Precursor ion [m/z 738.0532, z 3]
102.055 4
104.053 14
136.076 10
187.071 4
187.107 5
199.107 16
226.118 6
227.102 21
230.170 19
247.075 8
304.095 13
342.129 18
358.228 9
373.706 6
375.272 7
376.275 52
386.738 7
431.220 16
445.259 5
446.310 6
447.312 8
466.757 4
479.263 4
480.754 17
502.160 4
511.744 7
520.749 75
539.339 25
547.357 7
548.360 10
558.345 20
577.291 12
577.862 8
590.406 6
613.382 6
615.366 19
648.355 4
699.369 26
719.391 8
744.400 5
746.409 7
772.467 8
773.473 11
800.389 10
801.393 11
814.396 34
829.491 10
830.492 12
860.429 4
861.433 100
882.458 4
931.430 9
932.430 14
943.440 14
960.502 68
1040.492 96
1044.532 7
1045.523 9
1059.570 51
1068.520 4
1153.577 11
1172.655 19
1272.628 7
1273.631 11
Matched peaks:
y1 +K[TMT6plex] 376.275
y2 +Y 539.339
y3 +C[Carbamidomethyl] 699.369
y4 +D 814.396
y5 +E 943.440
y6 +P 1040.492
y6 2+ 520.749
y7 +L 1153.577
y7 2+ 577.291
b1 +[TMT6plex]-Q 358.228
b2 +S 445.259
b3 +L 558.345
b4 +G 615.366
b5 +M 746.409
b6 +D 861.433
b7 +V 960.502
b8 +V 1059.570
b9 +L 1172.655
y6-H2O 2+ 511.744
internal-PE-CO 199.107
internal-PE 227.102
internal-MD 247.075
internal-GMD 304.095
internal-PED 342.129
internal-PEDC[Carbamidomethyl] 502.160
Imm-E 102.055
Imm-M 104.053
Imm-Y 136.076
tag ion 230.170
Candidate peptides:
  [TMT6plex]-QSLGMDVVLPEDC[Carbamidomethyl]YK[TMT6plex] (0.99)
Modifications: a TMT 6/10/11-plex tag on the N-terminus, carbamidomethylation on C13 and a TMT 6/10/11-plex tag on K15
Elemental formula: C91[13C]8H160N20[15N]2O30S2
Calculated monoisotopic mass: 2211.1321 Da
Share of listed intensity explained: 74%
Cleavages seen: 14 of 14
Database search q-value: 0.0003
Protein match: Arginine--tRNA ligase (argS, A0ABX6NAA8)
Position in protein: 181-195
Measured neutral mass: 2211.138 Da
Order taken from the database: none

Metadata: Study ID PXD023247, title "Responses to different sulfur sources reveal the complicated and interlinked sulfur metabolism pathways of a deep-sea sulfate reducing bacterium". The specimen is from Oceanidesulfovibrio marinus. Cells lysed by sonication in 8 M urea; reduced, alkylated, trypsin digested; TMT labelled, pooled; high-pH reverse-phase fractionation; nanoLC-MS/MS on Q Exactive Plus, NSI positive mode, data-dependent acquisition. Recorded for this sample: run type: fraction series; strain: CS1; material: cells. For digestion, trypsin was used. The peptide ions were fragmented by HCD; the mass spectrometer was Q Exactive Plus.